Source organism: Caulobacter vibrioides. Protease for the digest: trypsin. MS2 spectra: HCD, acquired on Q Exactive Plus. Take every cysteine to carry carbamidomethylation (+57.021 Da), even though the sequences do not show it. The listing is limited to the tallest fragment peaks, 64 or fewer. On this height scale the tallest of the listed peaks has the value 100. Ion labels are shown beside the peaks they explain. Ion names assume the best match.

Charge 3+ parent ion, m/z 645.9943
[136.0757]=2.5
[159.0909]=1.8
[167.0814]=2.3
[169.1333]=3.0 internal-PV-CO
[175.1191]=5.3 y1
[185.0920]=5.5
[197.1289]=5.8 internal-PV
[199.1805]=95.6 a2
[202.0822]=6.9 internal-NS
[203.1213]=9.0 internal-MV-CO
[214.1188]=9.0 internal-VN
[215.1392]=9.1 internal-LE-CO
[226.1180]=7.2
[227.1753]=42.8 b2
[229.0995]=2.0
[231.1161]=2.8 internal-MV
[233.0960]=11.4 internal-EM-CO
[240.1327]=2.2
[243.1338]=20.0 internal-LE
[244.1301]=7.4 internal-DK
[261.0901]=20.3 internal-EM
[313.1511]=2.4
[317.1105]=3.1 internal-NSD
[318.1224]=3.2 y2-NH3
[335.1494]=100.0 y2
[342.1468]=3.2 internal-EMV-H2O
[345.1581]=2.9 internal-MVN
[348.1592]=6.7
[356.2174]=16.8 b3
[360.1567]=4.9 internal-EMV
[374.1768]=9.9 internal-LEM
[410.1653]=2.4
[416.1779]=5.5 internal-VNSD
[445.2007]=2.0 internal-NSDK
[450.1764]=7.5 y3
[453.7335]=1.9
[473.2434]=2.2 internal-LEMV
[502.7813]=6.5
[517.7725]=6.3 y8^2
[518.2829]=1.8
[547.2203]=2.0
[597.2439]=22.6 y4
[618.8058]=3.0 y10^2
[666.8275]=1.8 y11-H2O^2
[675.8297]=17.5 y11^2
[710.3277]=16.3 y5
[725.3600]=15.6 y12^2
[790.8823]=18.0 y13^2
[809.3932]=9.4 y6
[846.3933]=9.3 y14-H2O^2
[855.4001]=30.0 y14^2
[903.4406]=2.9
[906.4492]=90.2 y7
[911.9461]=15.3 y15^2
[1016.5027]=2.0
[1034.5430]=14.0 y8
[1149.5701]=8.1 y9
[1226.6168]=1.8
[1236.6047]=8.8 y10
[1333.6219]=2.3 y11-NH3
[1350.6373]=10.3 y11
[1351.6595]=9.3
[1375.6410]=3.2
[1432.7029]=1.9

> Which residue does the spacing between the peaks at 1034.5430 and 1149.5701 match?
Taking the difference yields 115.0271, in agreement with aspartate (D), residue mass 115.0269.

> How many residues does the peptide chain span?
The peptide is 16 residues long.

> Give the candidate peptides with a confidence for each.
ILEMVNSDKPVIFDCR (almost certain)

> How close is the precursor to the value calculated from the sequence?
A theoretical m/z of 645.9937 puts the error at +0.9 ppm.

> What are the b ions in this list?
b2 and b3.